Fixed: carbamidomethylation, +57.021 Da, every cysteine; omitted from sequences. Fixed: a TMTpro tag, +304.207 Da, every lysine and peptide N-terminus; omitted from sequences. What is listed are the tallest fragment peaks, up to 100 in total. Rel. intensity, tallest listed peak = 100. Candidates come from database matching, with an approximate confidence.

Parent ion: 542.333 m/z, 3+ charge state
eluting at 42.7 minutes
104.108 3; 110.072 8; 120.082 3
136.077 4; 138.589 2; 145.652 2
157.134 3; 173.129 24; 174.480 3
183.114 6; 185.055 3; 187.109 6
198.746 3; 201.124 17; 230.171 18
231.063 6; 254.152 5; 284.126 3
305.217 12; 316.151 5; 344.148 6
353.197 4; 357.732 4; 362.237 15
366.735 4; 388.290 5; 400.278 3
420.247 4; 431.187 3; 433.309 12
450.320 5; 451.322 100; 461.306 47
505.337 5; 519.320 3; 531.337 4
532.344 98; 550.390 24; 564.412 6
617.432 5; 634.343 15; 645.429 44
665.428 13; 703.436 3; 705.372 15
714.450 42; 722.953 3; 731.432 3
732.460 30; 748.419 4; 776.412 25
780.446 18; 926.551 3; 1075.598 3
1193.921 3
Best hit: GVALSLDDVK, probability 0.99
Molecular formula: C60[13C]14H127N13[15N]4O22
Share of listed intensity explained: 72%
Cleavages seen: 8 of 9
Taxon: Mus musculus
Precursor neutral mass: 1623.977 Da
Ions assigned: int LS-CO at 173.13, int LS-H2O at 183.11, int LS at 201.12, int DD at 231.06, intact tag at 305.22, int SLD at 316.15, int LDD at 344.15, b1 at 362.24, a2 at 433.31, y1 at 451.32, b2 at 461.31, b3 at 532.34, y2 at 550.39, a4 at 617.43, b4 at 645.43, b5-H2O at 714.45, b5 at 732.46, y4 at 780.45, b8 at 1075.60

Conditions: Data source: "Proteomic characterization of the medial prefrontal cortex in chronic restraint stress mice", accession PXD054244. Derived from Mus musculus. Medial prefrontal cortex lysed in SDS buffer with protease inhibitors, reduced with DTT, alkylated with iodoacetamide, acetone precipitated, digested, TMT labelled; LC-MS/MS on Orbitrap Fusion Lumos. enzyme=trypsin. Measurements were performed with Orbitrap Fusion Lumos as the instrument.